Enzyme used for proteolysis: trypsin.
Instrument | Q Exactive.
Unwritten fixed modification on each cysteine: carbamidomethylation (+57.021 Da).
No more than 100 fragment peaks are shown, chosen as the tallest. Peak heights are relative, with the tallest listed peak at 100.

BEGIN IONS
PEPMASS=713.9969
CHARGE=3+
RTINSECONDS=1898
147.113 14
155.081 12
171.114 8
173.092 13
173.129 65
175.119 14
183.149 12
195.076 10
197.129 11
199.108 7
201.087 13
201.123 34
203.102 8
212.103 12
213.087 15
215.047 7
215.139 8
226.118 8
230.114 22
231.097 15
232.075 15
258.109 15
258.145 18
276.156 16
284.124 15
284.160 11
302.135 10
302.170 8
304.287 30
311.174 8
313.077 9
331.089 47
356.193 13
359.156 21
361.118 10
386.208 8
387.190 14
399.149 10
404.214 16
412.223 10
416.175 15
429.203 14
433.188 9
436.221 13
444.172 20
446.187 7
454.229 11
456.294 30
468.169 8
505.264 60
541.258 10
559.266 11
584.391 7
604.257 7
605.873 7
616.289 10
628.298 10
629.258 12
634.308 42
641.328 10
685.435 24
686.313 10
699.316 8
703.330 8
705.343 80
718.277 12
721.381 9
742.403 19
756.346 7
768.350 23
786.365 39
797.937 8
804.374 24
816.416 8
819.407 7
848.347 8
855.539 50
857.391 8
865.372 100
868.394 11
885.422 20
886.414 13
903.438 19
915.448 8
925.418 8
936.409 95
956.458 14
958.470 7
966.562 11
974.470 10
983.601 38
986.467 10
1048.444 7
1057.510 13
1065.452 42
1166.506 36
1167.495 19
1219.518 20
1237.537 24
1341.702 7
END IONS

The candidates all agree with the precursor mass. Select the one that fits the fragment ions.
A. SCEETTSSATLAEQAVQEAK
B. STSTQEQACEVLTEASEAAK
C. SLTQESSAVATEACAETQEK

C
b and y ions that find a matching peak: 2 for A, 3 for B and 18 for C.

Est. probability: 0.99
Assignments: y1 at 147.113, int(AT-H2O) at 155.081, int(AV) at 171.114, int(AT) at 173.092, a2 at 173.129, int(LT-H2O) at 197.129, int(EA) at 201.087, b2 at 201.123, int(TE-CO) at 203.102, int(TQ-H2O) at 212.103, int(TE-H2O) at 213.087, int(LT) at 215.139, int(TQ) at 230.114, int(TE) at 231.097, int(AC) at 232.075, int(QE) at 258.109, y2-H2O at 258.145, y2 at 276.156, int(ATE-H2O) at 284.124, b3-H2O at 284.160, int(ATE) at 302.135, b3 at 302.170, int(TQE) at 359.156, int(EAC) at 361.118, y3-H2O at 386.208, y3-NH3 at 387.190, y3 at 404.214, b4-H2O at 412.223, y7++ at 433.188, int(TQES) at 446.187, y4 at 505.264, b5-H2O at 541.258, b5 at 559.266, y5-H2O at 616.289, b6-H2O at 628.298, y5 at 634.308, y6 at 705.343, b8-H2O at 786.365, b8 at 804.374, y7-NH3 at 848.347, y7 at 865.372, b9-H2O at 885.422, b9-NH3 at 886.414, b9 at 903.438, y8 at 936.409, b10-H2O at 956.458, b10 at 974.470, b11-H2O at 1057.510, y9 at 1065.452, y10 at 1166.506, y11-H2O at 1219.518, y11 at 1237.537